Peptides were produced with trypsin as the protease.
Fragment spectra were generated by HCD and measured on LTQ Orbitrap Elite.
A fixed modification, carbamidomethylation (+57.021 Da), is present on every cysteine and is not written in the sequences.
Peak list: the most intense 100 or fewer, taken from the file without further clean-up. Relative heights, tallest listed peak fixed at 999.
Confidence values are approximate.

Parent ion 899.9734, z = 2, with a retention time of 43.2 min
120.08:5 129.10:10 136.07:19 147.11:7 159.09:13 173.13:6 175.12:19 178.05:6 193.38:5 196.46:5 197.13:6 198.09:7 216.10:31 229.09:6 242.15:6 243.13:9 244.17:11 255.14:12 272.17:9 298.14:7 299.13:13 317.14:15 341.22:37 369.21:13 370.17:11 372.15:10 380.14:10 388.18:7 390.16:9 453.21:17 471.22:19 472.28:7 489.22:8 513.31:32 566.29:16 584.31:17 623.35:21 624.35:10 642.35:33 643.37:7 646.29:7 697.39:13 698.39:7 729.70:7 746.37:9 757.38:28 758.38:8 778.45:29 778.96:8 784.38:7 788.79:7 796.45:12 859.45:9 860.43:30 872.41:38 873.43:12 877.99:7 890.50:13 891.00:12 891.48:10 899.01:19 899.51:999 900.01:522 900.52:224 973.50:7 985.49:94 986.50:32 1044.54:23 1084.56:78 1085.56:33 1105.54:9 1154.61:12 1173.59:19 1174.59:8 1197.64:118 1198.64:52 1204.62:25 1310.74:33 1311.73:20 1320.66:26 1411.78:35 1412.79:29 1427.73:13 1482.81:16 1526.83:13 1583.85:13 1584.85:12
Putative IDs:
- SQTATILVIDDEPQIR (confidence 90%)
PTMs: none
Precursor mass error: -8.3 ppm
Bond coverage: 12 of 15
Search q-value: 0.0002
Measured neutral mass: 1797.932 Da
Order not fixed by the main ion series: S1-Q2, P13-I15
Ions assigned:
175.12	y1 +R
513.31	y4 +PQI
642.35	y5 +E
757.38	y6 +D
872.41	y7 +D
985.49	y8 +I
1084.56	y9 +V
1197.64	y10 +L
1310.74	y11 +I
1411.78	y12 +T
1482.81	y13 +A
1583.85	y14 +T
216.10	b2 +SQ
317.14	b3 +T
388.18	b4 +A
198.09	b2-H2O
299.13	b3-H2O
370.17	b4-H2O
471.22	b5-H2O
584.31	b6-H2O
697.39	b7-H2O
796.45	b8-H2O
242.15	internal QI
758.38	y6 isotope
986.50	y8 isotope
1085.56	y9 isotope
1198.64	y10 isotope
1412.79	y12 isotope
1584.85	y14 isotope